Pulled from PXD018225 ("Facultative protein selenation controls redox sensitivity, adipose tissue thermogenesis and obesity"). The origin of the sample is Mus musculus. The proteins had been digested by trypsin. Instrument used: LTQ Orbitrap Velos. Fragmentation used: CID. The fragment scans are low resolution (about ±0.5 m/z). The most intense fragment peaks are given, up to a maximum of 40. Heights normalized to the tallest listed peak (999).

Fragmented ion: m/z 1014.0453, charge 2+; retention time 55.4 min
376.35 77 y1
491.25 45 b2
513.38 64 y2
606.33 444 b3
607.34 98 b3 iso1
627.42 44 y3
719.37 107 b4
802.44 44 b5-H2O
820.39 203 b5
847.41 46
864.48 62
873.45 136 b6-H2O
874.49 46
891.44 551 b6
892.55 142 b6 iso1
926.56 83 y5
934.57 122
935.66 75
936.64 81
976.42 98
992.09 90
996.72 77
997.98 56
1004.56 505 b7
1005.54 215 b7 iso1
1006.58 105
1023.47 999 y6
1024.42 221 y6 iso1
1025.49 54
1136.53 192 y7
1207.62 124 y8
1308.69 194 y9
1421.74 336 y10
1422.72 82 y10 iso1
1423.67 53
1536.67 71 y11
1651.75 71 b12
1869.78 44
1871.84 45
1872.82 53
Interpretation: (+229.16)-NFDLTAIPC(+125.05)ANHK(+229.16)
Match confidence: 0.99
Chemical formula: C85[13C]8H145N21[15N]2O25S | Calculated mass: 2026.0712 Da | Bond coverage: 10 of 12 | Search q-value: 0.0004 | Protein: Acetyl-CoA carboxylase 1 (Acaca, Q5SWU9) | Taxon: Mus musculus | Neutral mass: 2026.076 Da | Residues whose order the peaks leave open: N1-F2, C9-A10